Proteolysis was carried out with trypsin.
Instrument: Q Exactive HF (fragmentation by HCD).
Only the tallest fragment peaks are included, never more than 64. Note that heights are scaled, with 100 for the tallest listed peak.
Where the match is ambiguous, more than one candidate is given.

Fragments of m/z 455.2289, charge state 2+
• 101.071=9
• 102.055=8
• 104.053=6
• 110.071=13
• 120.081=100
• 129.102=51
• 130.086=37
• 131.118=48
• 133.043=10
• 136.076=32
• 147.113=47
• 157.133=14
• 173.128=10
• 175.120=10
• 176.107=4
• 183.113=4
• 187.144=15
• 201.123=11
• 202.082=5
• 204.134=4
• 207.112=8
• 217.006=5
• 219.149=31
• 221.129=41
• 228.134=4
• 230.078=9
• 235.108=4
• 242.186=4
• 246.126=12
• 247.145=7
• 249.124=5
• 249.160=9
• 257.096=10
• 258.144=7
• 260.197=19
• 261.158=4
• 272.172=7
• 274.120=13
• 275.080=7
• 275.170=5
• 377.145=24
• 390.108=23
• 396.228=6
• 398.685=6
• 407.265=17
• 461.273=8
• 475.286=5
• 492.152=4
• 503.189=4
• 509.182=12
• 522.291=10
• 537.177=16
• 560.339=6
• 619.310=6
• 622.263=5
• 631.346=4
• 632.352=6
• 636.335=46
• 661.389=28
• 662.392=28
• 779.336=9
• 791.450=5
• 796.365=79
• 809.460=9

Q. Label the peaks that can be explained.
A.
mz,ion
147.11,y1 +K
260.20,y2 +L
407.27,y3 +F
522.29,y4 +D
636.34,y5 +N
796.37,y6 +C(cam)
398.69,y6(2+)
274.12,b2 +LC(cam)
503.19,b4 +ND
129.10,y1-18
130.09,y1-17
242.19,y2-18
619.31,y5-17
779.34,y6-17
246.13,a2
377.15,internal NDF
390.11,internal C(cam)ND
537.18,internal C(cam)NDF
120.08,immonium F
133.04,immonium C(cam)

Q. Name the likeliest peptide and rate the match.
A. LC(cam)NDFLK
Conf.: confident
Other contenders: n/a

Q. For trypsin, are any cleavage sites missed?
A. Zero.

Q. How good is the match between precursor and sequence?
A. The m/z should be 455.2286 in theory, so the error is +0.7 ppm.

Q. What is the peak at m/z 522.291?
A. The signal at m/z 522.291 is annotated y4: the last 4 residues (DFLK), charge 1+.

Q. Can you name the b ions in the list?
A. b2 and b4.